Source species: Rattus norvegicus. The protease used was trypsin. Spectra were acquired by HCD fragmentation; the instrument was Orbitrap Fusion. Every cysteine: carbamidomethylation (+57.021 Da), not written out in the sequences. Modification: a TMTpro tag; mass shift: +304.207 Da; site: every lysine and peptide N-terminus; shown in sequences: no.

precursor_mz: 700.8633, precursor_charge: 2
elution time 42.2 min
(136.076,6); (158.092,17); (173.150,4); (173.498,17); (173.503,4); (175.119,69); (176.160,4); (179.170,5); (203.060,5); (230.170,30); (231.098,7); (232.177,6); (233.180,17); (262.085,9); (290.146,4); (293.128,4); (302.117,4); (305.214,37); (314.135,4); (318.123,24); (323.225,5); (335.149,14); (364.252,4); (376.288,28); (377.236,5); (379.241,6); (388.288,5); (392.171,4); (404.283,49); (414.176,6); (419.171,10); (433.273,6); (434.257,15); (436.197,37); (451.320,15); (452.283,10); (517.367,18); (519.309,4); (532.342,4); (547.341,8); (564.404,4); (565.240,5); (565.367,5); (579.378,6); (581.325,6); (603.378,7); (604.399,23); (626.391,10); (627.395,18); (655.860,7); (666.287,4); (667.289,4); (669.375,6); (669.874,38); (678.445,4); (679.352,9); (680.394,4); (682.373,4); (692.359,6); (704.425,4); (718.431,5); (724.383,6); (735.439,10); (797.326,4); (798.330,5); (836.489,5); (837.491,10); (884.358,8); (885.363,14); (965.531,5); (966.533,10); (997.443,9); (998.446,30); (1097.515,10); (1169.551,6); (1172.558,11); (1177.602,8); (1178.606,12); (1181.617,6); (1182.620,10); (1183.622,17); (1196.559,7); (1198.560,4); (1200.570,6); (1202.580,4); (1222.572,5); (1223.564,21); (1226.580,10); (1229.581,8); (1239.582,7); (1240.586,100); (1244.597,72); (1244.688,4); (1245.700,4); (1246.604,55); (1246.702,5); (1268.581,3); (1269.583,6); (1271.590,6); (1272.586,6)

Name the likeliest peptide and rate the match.
VLSMTETCR - 0.99

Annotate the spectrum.
175.119 (y1), 335.149 (y2), 436.197 (y3), 565.240 (y4), 666.287 (y5), 797.326 (y6), 884.358 (y7), 997.443 (y8), 404.283 (b1), 517.367 (b2), 604.399 (b3), 735.439 (b4), 836.489 (b5), 965.531 (b6), 158.092 (y1-NH3), 318.123 (y2-NH3), 419.171 (y3-NH3), 376.288 (a1), 305.214 (intact tag)